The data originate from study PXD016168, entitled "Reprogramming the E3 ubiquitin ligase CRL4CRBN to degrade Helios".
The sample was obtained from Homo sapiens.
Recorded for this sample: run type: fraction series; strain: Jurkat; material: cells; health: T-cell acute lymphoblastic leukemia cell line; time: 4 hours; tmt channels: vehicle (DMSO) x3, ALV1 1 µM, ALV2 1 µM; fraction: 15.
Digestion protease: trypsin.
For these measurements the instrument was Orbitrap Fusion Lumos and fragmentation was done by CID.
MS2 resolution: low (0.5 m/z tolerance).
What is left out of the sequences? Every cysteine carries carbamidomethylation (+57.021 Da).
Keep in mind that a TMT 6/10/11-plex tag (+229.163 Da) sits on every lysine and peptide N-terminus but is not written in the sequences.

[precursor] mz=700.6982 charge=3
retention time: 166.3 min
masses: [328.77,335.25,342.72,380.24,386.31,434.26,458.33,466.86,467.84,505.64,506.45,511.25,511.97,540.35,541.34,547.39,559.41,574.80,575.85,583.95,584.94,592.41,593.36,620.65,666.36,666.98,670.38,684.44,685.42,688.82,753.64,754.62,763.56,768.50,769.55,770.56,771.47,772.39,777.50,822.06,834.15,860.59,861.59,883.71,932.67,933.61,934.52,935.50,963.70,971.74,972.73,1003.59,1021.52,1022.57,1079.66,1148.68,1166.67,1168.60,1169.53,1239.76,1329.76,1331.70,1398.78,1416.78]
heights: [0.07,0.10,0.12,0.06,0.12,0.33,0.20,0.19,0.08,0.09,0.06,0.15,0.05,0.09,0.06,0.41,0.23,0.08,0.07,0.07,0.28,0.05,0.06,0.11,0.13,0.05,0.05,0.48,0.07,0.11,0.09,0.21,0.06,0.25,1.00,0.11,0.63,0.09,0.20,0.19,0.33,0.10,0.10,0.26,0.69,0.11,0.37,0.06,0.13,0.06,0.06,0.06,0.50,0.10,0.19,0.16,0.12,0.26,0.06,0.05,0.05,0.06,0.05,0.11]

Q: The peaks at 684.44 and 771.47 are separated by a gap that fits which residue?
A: Observed difference: 87.03. Matching residue: serine (S). Residue mass: 87.03.

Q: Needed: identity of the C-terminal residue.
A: That is arginine (R).

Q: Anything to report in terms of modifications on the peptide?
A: No.

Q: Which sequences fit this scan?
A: {"LDTPLYFSYSHLVCR": 0.99}

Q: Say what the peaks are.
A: 328.77: b4²⁺; 335.25: y2; 342.72: y5²⁺; 386.31: y6²⁺; 434.26: y3; 458.33: b2; 466.86: b6²⁺; 511.25: y8²⁺; 540.35: b7²⁺; 547.39: y4; 559.41: b3; 574.80: b8-H2O²⁺; 583.95: b8²⁺; 584.94: y9²⁺; 666.36: y10²⁺ or y5-H2O; 684.44: y5; 685.42: y5 13C; 768.50: b11-H2O²⁺; 769.55: b5; 770.56: b5 13C; 771.47: y6; 772.39: y6 13C; 777.50: b11²⁺; 822.06: y13²⁺; 834.15: b12²⁺; 883.71: b13²⁺; 932.67: b6; 933.61: b6 13C; 934.52: y7; 935.50: y7 13C; 963.70: b14²⁺; 1003.59: y8-H2O; 1021.52: y8; 1022.57: y8 13C; 1079.66: b7; 1148.68: b8-H2O; 1166.67: b8; 1168.60: y9; 1169.53: y9 13C; 1329.76: b9; 1331.70: y10; 1398.78: b10-H2O; 1416.78: b10

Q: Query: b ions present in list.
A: b2, b3, b4, b5, b6, b7, b8, b9, b10, b11, b12, b13 and b14.